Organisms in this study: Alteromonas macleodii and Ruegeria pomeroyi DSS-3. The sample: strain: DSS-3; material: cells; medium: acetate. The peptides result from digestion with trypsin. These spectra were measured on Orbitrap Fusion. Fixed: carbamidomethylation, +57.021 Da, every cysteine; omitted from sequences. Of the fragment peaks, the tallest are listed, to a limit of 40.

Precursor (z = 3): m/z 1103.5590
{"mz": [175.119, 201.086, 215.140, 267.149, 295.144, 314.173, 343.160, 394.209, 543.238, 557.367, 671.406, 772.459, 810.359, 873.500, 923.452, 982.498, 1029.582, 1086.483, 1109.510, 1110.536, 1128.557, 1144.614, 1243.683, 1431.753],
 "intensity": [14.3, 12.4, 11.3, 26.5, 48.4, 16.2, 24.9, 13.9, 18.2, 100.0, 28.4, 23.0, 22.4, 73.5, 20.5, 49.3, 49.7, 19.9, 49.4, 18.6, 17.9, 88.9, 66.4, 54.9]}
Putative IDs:
#1 FFVDTAEIDAIAELNDLGMVDGVTTNPSLIK (confidence 0.90)
PTMs: none
Backbone bonds with an ion: 13 of 30
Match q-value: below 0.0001
Protein match: Probable transaldolase (tal, Q5LNS5)
Species: Ruegeria pomeroyi
Measured neutral mass: 3307.655 Da
Residues whose order the peaks leave open: D4-E7, D9-A10, I11-L17, G18-M19, G22-V23, P27-K31
Fragment ions:
201.086  int(AE)
267.149  a2
295.144  b2
343.160  int(LND)
394.209  b3
557.367  y5
671.406  y6
772.459  y7
810.359  b7
873.500  y8
923.452  b8
1029.582  y10
1109.510  b10
1144.614  y11
1243.683  y12
1431.753  y14